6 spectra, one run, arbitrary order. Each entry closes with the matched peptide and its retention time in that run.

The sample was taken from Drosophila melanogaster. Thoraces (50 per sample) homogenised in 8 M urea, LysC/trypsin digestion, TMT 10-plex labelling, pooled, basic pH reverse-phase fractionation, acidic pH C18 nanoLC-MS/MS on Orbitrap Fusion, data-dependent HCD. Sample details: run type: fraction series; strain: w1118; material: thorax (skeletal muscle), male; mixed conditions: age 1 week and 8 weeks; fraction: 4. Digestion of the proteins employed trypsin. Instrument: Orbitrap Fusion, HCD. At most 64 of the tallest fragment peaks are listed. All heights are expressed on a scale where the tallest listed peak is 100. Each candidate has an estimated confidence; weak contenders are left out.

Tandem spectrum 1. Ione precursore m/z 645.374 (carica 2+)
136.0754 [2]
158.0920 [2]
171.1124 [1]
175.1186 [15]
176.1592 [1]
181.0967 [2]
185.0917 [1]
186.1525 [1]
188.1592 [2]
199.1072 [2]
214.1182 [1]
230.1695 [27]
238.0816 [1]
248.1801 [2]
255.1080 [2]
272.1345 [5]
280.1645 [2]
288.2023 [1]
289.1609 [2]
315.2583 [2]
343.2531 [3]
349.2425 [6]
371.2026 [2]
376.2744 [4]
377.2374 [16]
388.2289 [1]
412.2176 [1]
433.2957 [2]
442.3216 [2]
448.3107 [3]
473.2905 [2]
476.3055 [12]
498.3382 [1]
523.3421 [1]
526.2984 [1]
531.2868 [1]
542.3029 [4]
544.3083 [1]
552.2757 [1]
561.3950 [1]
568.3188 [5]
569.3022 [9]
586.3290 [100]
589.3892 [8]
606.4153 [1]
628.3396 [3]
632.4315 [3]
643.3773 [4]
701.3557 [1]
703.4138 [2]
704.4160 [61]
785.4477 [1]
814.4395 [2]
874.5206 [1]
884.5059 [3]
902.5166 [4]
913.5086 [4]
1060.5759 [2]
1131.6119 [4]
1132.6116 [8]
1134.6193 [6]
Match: [+229.1629]-FVLDPTVNR
Assignment confidence: high
Peak labels:
136.0754 [2] [unknown]
158.0920 [2] [y1-NH3]
171.1124 [1] [int PT-CO]
175.1186 [15] [y1]
176.1592 [1] [unknown]
181.0967 [2] [int PT-H2O]
185.0917 [1] [unknown]
186.1525 [1] [unknown]
188.1592 [2] [unknown]
199.1072 [2] [int PT]
214.1182 [1] [int VN]
230.1695 [27] [tag ion]
238.0816 [1] [unknown]
248.1801 [2] [unknown]
255.1080 [2] [unknown]
272.1345 [5] [y2-NH3]
280.1645 [2] [unknown]
288.2023 [1] [unknown]
289.1609 [2] [y2]
315.2583 [2] [unknown]
343.2531 [3] [unknown]
349.2425 [6] [a1]
371.2026 [2] [y3-NH3]
376.2744 [4] [unknown]
377.2374 [16] [b1]
388.2289 [1] [y3]
412.2176 [1] [int PTVN]
433.2957 [2] [unknown]
442.3216 [2] [unknown]
448.3107 [3] [a2]
473.2905 [2] [unknown]
476.3055 [12] [b2]
498.3382 [1] [unknown]
523.3421 [1] [unknown]
526.2984 [1] [unknown]
531.2868 [1] [unknown]
542.3029 [4] [unknown]
544.3083 [1] [unknown]
552.2757 [1] [unknown]
561.3950 [1] [a3]
568.3188 [5] [y5-H2O]
569.3022 [9] [y5-NH3]
586.3290 [100] [y5]
589.3892 [8] [b3]
606.4153 [1] [unknown]
628.3396 [3] [unknown]
632.4315 [3] [unknown]
643.3773 [4] [unknown]
701.3557 [1] [y6]
703.4138 [2] [unknown]
704.4160 [61] [b4]
785.4477 [1] [unknown]
814.4395 [2] [y7]
874.5206 [1] [a6]
884.5059 [3] [b6-H2O]
902.5166 [4] [b6]
913.5086 [4] [y8]
1060.5759 [2] [unknown]
1131.6119 [4] [unknown]
1132.6116 [8] [unknown]
1134.6193 [6] [unknown]
Eluted at 70.8 min

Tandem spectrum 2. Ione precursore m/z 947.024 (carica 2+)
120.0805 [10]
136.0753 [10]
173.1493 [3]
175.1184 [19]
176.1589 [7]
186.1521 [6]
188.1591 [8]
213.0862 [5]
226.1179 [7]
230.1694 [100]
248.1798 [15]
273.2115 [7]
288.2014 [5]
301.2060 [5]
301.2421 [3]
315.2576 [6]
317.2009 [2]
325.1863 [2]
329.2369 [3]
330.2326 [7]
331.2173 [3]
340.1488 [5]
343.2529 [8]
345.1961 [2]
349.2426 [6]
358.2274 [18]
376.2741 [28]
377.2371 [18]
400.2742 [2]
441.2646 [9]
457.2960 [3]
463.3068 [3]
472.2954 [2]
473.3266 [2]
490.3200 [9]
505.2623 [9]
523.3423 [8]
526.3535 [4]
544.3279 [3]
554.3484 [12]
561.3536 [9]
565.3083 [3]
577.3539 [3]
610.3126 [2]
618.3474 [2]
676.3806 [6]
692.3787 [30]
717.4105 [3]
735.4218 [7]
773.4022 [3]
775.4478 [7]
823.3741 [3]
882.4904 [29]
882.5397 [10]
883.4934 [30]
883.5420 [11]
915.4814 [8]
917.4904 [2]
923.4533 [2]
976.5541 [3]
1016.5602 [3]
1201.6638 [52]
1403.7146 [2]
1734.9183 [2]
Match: [+229.1629]-FLSDPQVQALYVQR
Assignment confidence: high
Peak labels:
120.0805 [10] [F immonium]
136.0753 [10] [Y immonium]
173.1493 [3] [unknown]
175.1184 [19] [y1]
176.1589 [7] [unknown]
186.1521 [6] [unknown]
188.1591 [8] [unknown]
213.0862 [5] [unknown]
226.1179 [7] [unknown]
230.1694 [100] [tag ion]
248.1798 [15] [unknown]
273.2115 [7] [unknown]
288.2014 [5] [unknown]
301.2060 [5] [unknown]
301.2421 [3] [unknown]
315.2576 [6] [unknown]
317.2009 [2] [unknown]
325.1863 [2] [int PQV]
329.2369 [3] [unknown]
330.2326 [7] [unknown]
331.2173 [3] [unknown]
340.1488 [5] [unknown]
343.2529 [8] [unknown]
345.1961 [2] [unknown]
349.2426 [6] [a1]
358.2274 [18] [unknown]
376.2741 [28] [unknown]
377.2371 [18] [b1]
400.2742 [2] [unknown]
441.2646 [9] [unknown]
457.2960 [3] [unknown]
463.3068 [3] [unknown]
472.2954 [2] [unknown]
473.3266 [2] [unknown]
490.3200 [9] [b2]
505.2623 [9] [unknown]
523.3423 [8] [unknown]
526.3535 [4] [unknown]
544.3279 [3] [unknown]
554.3484 [12] [unknown]
561.3536 [9] [unknown]
565.3083 [3] [y4]
577.3539 [3] [b3]
610.3126 [2] [unknown]
618.3474 [2] [unknown]
676.3806 [6] [unknown]
692.3787 [30] [b4]
717.4105 [3] [unknown]
735.4218 [7] [unknown]
773.4022 [3] [unknown]
775.4478 [7] [unknown]
823.3741 [3] [unknown]
882.4904 [29] [unknown]
882.5397 [10] [unknown]
883.4934 [30] [unknown]
883.5420 [11] [unknown]
915.4814 [8] [unknown]
917.4904 [2] [b6]
923.4533 [2] [unknown]
976.5541 [3] [y8]
1016.5602 [3] [b7]
1201.6638 [52] [y10]
1403.7146 [2] [y12]
1734.9183 [2] [unknown]
Eluted at 93.9 min

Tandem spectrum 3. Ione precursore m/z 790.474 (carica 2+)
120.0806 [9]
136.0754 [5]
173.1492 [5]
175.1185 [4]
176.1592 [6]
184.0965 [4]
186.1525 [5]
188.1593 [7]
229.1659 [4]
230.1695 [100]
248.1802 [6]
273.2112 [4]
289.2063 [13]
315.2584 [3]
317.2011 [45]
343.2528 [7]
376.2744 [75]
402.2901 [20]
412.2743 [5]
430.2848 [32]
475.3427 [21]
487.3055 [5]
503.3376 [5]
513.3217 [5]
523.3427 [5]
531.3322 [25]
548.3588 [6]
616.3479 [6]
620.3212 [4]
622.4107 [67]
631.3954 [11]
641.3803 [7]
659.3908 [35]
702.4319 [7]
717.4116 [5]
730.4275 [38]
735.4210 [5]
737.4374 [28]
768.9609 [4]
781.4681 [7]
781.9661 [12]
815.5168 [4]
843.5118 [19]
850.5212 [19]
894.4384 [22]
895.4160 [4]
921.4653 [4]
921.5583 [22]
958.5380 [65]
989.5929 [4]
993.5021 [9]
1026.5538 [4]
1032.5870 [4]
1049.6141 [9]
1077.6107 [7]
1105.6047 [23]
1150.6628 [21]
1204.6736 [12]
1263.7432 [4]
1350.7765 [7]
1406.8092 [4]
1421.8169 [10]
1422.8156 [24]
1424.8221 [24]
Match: [+229.1629]-SITQALDFVK[+229.1629]
Assignment confidence: high
Peak labels:
120.0806 [9] [F immonium]
136.0754 [5] [unknown]
173.1492 [5] [unknown]
175.1185 [4] [unknown]
176.1592 [6] [unknown]
184.0965 [4] [unknown]
186.1525 [5] [unknown]
188.1593 [7] [unknown]
229.1659 [4] [unknown]
230.1695 [100] [tag ion]
248.1802 [6] [unknown]
273.2112 [4] [unknown]
289.2063 [13] [a1]
315.2584 [3] [unknown]
317.2011 [45] [b1]
343.2528 [7] [unknown]
376.2744 [75] [y1]
402.2901 [20] [a2]
412.2743 [5] [b2-H2O]
430.2848 [32] [b2]
475.3427 [21] [y2]
487.3055 [5] [unknown]
503.3376 [5] [a3]
513.3217 [5] [b3-H2O]
523.3427 [5] [unknown]
531.3322 [25] [b3]
548.3588 [6] [unknown]
616.3479 [6] [unknown]
620.3212 [4] [unknown]
622.4107 [67] [y3]
631.3954 [11] [a4]
641.3803 [7] [b4-H2O]
659.3908 [35] [b4]
702.4319 [7] [a5]
717.4116 [5] [unknown]
730.4275 [38] [b5]
735.4210 [5] [unknown]
737.4374 [28] [y4]
768.9609 [4] [unknown]
781.4681 [7] [precursor-H2O++]
781.9661 [12] [precursor-NH3++]
815.5168 [4] [a6]
843.5118 [19] [b6]
850.5212 [19] [y5]
894.4384 [22] [unknown]
895.4160 [4] [unknown]
921.4653 [4] [unknown]
921.5583 [22] [y6]
958.5380 [65] [b7]
989.5929 [4] [unknown]
993.5021 [9] [unknown]
1026.5538 [4] [unknown]
1032.5870 [4] [y7-NH3]
1049.6141 [9] [y7]
1077.6107 [7] [a8]
1105.6047 [23] [b8]
1150.6628 [21] [y8]
1204.6736 [12] [b9]
1263.7432 [4] [y9]
1350.7765 [7] [unknown]
1406.8092 [4] [unknown]
1421.8169 [10] [unknown]
1422.8156 [24] [unknown]
1424.8221 [24] [unknown]
Eluted at 106.9 min

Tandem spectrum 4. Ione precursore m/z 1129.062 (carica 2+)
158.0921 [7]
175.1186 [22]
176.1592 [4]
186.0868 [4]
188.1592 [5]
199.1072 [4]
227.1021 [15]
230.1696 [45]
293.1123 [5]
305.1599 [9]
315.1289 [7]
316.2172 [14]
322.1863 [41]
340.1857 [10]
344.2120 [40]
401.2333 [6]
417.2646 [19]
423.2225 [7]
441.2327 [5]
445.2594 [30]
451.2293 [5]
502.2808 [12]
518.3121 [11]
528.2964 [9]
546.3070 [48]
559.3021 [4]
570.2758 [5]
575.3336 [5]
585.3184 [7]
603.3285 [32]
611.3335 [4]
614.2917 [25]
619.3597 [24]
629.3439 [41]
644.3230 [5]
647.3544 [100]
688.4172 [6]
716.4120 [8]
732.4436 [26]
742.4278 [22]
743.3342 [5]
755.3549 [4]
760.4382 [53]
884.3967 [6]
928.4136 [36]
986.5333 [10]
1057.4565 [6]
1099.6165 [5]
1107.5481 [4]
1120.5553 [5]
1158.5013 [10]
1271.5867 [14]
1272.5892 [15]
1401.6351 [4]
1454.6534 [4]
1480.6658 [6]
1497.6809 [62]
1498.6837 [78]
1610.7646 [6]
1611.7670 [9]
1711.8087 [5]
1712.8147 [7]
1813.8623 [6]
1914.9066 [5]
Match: [+229.1629]-NTTTIPELTEGQEYEFR
Assignment confidence: high
Peak labels:
158.0921 [7] [y1-NH3]
175.1186 [22] [y1]
176.1592 [4] [unknown]
186.0868 [4] [int GQ]
188.1592 [5] [unknown]
199.1072 [4] [int PE-CO]
227.1021 [15] [int PE]
230.1696 [45] [tag ion]
293.1123 [5] [int EY]
305.1599 [9] [y2-NH3]
315.1289 [7] [int EGQ]
316.2172 [14] [a1]
322.1863 [41] [y2]
340.1857 [10] [int IPE]
344.2120 [40] [b1]
401.2333 [6] [unknown]
417.2646 [19] [a2]
423.2225 [7] [unknown]
441.2327 [5] [int TIPE]
445.2594 [30] [b2]
451.2293 [5] [y3]
502.2808 [12] [unknown]
518.3121 [11] [a3]
528.2964 [9] [b3-H2O]
546.3070 [48] [b3]
559.3021 [4] [unknown]
570.2758 [5] [int PELTE]
575.3336 [5] [unknown]
585.3184 [7] [unknown]
603.3285 [32] [unknown]
611.3335 [4] [unknown]
614.2917 [25] [y4]
619.3597 [24] [a4]
629.3439 [41] [b4-H2O]
644.3230 [5] [unknown]
647.3544 [100] [b4]
688.4172 [6] [unknown]
716.4120 [8] [unknown]
732.4436 [26] [a5]
742.4278 [22] [b5-H2O]
743.3342 [5] [y5]
755.3549 [4] [unknown]
760.4382 [53] [b5]
884.3967 [6] [unknown]
928.4136 [36] [y7]
986.5333 [10] [b7]
1057.4565 [6] [y8]
1099.6165 [5] [b8]
1107.5481 [4] [unknown]
1120.5553 [5] [precursor-NH3++]
1158.5013 [10] [y9]
1271.5867 [14] [y10]
1272.5892 [15] [y10 isotope]
1401.6351 [4] [unknown]
1454.6534 [4] [unknown]
1480.6658 [6] [y12-NH3]
1497.6809 [62] [y12]
1498.6837 [78] [y12 isotope]
1610.7646 [6] [y13]
1611.7670 [9] [y13 isotope]
1711.8087 [5] [y14]
1712.8147 [7] [y14 isotope]
1813.8623 [6] [unknown]
1914.9066 [5] [unknown]
Eluted at 78.0 min

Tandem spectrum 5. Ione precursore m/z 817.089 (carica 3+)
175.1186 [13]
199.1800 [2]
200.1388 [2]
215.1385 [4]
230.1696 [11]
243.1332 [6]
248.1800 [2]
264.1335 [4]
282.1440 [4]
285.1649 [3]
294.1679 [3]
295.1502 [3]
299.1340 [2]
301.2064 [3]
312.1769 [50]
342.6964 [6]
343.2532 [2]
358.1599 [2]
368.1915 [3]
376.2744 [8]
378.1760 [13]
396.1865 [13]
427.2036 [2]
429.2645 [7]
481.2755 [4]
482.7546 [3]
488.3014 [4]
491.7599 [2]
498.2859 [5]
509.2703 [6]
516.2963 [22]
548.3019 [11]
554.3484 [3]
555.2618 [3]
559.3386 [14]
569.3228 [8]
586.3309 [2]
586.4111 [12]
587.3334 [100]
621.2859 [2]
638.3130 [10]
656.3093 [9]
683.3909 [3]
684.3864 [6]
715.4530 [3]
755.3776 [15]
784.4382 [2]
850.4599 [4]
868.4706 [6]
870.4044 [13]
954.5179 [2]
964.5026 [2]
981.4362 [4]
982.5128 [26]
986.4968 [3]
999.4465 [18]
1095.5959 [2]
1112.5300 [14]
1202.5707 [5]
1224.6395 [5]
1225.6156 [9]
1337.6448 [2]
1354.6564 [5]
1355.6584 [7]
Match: [+229.1629]-AQSAPPSNIELLEDVTQDHR
Assignment confidence: high
Peak labels:
175.1186 [13] [y1]
199.1800 [2] [unknown]
200.1388 [2] [unknown]
215.1385 [4] [int IE-CO]
230.1696 [11] [tag ion]
243.1332 [6] [int IE]
248.1800 [2] [unknown]
264.1335 [4] [int PPS-H2O]
282.1440 [4] [int PPS]
285.1649 [3] [unknown]
294.1679 [3] [y2-H2O]
295.1502 [3] [y2-NH3]
299.1340 [2] [int PSN]
301.2064 [3] [b1]
312.1769 [50] [y2]
342.6964 [6] [unknown]
343.2532 [2] [unknown]
358.1599 [2] [int LED]
368.1915 [3] [unknown]
376.2744 [8] [unknown]
378.1760 [13] [unknown]
396.1865 [13] [int PPSN]
427.2036 [2] [y3]
429.2645 [7] [b2]
481.2755 [4] [unknown]
482.7546 [3] [unknown]
488.3014 [4] [a3]
491.7599 [2] [unknown]
498.2859 [5] [b3-H2O]
509.2703 [6] [int PPSNI]
516.2963 [22] [b3]
548.3019 [11] [unknown]
554.3484 [3] [unknown]
555.2618 [3] [y4]
559.3386 [14] [a4]
569.3228 [8] [b4-H2O]
586.3309 [2] [unknown]
586.4111 [12] [unknown]
587.3334 [100] [b4]
621.2859 [2] [unknown]
638.3130 [10] [int PPSNIE]
656.3093 [9] [y5]
683.3909 [3] [unknown]
684.3864 [6] [b5]
715.4530 [3] [unknown]
755.3776 [15] [y6]
784.4382 [2] [unknown]
850.4599 [4] [b7-H2O]
868.4706 [6] [b7]
870.4044 [13] [y7]
954.5179 [2] [a8]
964.5026 [2] [b8-H2O]
981.4362 [4] [y8-H2O]
982.5128 [26] [b8]
986.4968 [3] [unknown]
999.4465 [18] [y8]
1095.5959 [2] [b9]
1112.5300 [14] [y9]
1202.5707 [5] [unknown]
1224.6395 [5] [b10]
1225.6156 [9] [y10]
1337.6448 [2] [unknown]
1354.6564 [5] [y11]
1355.6584 [7] [y11 isotope]
Eluted at 81.0 min

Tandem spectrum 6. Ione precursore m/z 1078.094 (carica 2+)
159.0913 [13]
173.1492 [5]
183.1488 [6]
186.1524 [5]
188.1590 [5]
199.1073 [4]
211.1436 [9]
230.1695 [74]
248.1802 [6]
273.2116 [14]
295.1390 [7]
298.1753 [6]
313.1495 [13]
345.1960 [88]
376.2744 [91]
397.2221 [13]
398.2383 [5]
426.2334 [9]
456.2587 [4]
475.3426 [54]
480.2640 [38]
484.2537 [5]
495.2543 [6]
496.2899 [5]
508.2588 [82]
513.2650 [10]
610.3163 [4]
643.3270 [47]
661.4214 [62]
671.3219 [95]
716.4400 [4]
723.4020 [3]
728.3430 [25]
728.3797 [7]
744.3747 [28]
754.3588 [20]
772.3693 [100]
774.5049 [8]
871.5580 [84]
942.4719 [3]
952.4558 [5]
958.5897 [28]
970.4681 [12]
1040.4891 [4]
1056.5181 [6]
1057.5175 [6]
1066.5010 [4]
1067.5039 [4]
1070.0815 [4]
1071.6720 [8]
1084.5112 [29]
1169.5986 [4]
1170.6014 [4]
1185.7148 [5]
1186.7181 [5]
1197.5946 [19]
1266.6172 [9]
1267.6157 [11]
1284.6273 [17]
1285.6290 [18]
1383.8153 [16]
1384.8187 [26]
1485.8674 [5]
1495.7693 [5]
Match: [+229.1629]-DYYTPTNLSPLWVK[+229.1629]
Assignment confidence: high
Peak labels:
159.0913 [13] [W immonium]
173.1492 [5] [unknown]
183.1488 [6] [int PL-CO]
186.1524 [5] [unknown]
188.1590 [5] [unknown]
199.1073 [4] [int TP]
211.1436 [9] [int PL]
230.1695 [74] [tag ion]
248.1802 [6] [unknown]
273.2116 [14] [unknown]
295.1390 [7] [int PTN-H2O]
298.1753 [6] [int LSP]
313.1495 [13] [int PTN]
345.1960 [88] [b1]
376.2744 [91] [y1]
397.2221 [13] [int PLW]
398.2383 [5] [unknown]
426.2334 [9] [int PTNL]
456.2587 [4] [unknown]
475.3426 [54] [y2]
480.2640 [38] [a2]
484.2537 [5] [int SPLW]
495.2543 [6] [unknown]
496.2899 [5] [int PLWV]
508.2588 [82] [b2]
513.2650 [10] [int PTNLS]
610.3163 [4] [int PTNLSP]
643.3270 [47] [a3]
661.4214 [62] [y3]
671.3219 [95] [b3]
716.4400 [4] [unknown]
723.4020 [3] [unknown]
728.3430 [25] [unknown]
728.3797 [7] [unknown]
744.3747 [28] [a4]
754.3588 [20] [b4-H2O]
772.3693 [100] [b4]
774.5049 [8] [y4]
871.5580 [84] [y5]
942.4719 [3] [a6]
952.4558 [5] [b6-H2O]
958.5897 [28] [y6]
970.4681 [12] [b6]
1040.4891 [4] [unknown]
1056.5181 [6] [a7]
1057.5175 [6] [a7 isotope]
1066.5010 [4] [b7-H2O]
1067.5039 [4] [b7-H2O isotope]
1070.0815 [4] [unknown]
1071.6720 [8] [y7]
1084.5112 [29] [b7]
1169.5986 [4] [a8]
1170.6014 [4] [a8 isotope]
1185.7148 [5] [y8]
1186.7181 [5] [y8 isotope]
1197.5946 [19] [b8]
1266.6172 [9] [b9-H2O]
1267.6157 [11] [b9-H2O isotope]
1284.6273 [17] [b9]
1285.6290 [18] [b9 isotope]
1383.8153 [16] [y10]
1384.8187 [26] [y10 isotope]
1485.8674 [5] [unknown]
1495.7693 [5] [unknown]
Eluted at 113.7 min